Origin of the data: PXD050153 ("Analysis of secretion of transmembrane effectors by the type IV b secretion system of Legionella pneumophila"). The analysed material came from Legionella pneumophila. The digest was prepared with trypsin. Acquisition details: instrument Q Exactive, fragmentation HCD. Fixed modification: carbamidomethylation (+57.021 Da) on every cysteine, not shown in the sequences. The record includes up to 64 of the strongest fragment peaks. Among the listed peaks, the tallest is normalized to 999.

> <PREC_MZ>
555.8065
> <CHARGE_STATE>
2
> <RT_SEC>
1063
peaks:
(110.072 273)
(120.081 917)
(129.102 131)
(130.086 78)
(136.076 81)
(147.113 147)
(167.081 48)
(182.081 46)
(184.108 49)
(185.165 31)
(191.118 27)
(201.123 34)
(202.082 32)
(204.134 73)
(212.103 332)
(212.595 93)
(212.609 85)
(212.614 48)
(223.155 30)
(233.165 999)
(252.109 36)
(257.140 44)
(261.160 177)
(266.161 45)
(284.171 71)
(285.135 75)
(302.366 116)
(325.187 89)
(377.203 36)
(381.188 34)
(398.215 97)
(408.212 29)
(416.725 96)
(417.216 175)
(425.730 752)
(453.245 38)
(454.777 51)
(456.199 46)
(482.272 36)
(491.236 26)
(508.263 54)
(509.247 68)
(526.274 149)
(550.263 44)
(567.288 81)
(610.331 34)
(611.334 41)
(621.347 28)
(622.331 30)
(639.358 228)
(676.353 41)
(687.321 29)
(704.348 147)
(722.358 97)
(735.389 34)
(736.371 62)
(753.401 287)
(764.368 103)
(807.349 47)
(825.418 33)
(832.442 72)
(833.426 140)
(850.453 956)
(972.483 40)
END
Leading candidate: FLPNIQNHK (confidence 0.99)
Modifications: none; Explained intensity: 79%; Backbone bonds with an ion: 8 of 8; Source protein: Large ribosomal subunit protein bL28 (rpmB, Q5ZY93); Position in protein: 29-37; Neutral mass: 1109.598 Da; Order not shown by the fragments: none
Fragment assignments:
233.165	a2
850.453	y7
120.081	immonium F
425.730	y7^2+
212.103	PN internal
753.401	y6
110.072	immonium H
639.358	y5
261.160	b2
417.216	y7-NH3^2+
526.274	y4
147.113	y1
704.348	PNIQNH internal
833.426	y7-NH3
129.102	y1-H2O
398.215	y3
325.187	LPN internal
567.288	PNIQN internal
130.086	y1-NH3
284.171	y2
509.247	y4-NH3
736.371	y6-NH3
508.263	y4-H2O
184.108	PN-CO internal
266.161	y2-H2O
453.245	PNIQ internal
377.203	y6^2+
482.272	y8^2+
252.109	NH internal
381.188	y3-NH3
622.331	y5-NH3